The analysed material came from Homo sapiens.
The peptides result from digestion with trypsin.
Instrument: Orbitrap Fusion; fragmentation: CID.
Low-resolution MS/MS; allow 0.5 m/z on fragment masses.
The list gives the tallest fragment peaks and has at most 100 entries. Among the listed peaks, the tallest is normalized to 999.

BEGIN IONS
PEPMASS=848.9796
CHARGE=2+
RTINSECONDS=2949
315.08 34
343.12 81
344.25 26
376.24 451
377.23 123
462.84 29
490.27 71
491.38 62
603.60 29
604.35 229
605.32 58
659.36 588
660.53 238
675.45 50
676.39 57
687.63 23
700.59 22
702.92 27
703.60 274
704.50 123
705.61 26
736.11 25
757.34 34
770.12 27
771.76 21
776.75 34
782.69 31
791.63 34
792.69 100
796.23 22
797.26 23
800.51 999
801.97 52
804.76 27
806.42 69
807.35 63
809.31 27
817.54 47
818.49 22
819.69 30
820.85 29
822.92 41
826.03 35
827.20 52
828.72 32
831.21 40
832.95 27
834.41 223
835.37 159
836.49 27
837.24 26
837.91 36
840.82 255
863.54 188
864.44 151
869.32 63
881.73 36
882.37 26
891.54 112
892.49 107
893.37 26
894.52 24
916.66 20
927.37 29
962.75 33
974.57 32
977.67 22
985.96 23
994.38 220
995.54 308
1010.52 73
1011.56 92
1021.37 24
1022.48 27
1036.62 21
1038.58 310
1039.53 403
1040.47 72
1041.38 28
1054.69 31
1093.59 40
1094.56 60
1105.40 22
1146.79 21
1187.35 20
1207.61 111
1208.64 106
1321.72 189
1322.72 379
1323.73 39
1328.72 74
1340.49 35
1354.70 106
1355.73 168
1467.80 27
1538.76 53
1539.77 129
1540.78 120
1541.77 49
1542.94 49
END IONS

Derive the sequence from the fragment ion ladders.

The 2+ precursor ion, m/z 848.9796, has neutral mass 1695.945 Da.

The y ions, taken from the C-terminus, build up from water plus a proton (19.018):
y1 376.24: +357.22 = K(+229.16)
y(n) 659.36: +283.12 = maybe P + W; order not shown
y(n) 863.54: +204.18 = maybe F + G, or G + M(+15.99); order not shown
y(n) 994.38: +130.84 = M
y(n) 1093.59: +99.21 = V
y(n) 1207.61: +114.02 = N
y(n) 1354.70: +147.09 = F
Difference between MH+ and the last y ion: 342.25 = L/I with the terminal +229.16

The b series goes from the N-terminus, and its starting value is a proton (1.007):
b1 343.12: +342.11 = L/I with the terminal +229.16
b2 490.27: +147.15 = F
b3 604.35: +114.08 = N
b4 703.60: +99.25 = V
b5 834.41: +130.81 = M
b6 891.54: +57.13 = G
b7 1038.58: +147.04 = F
b(n) 1321.72: +283.14 = maybe P + W; order not shown
From the final b ion to the whole peptide (MH+ minus water): 357.22 = K(+229.16)

Result: [TMT6plex]-LFNVMGF<283.14>K[TMT6plex], incomplete where a mass is shown. Leu and Ile weigh the same, so both are written L.

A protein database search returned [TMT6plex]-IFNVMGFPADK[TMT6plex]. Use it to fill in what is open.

The gap of 283.14 is PAD, calculated 283.117.
The whole peptide comes to 1695.942 Da, against 1695.945 measured.

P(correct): 99%
Peak labels: 343.12 b1, 376.24 y1, 377.23 y1 isotope, 490.27 b2, 604.35 b3, 605.32 b3 isotope, 659.36 y4, 660.53 y4 isotope, 675.45 a4, 703.60 b4, 704.50 b4 isotope, 834.41 b5, 863.54 y6, 891.54 b6, 994.38 y7, 1010.52 a7, 1038.58 b7, 1093.59 y8, 1207.61 y9, 1208.64 y9 isotope, 1321.72 b10, 1354.70 y10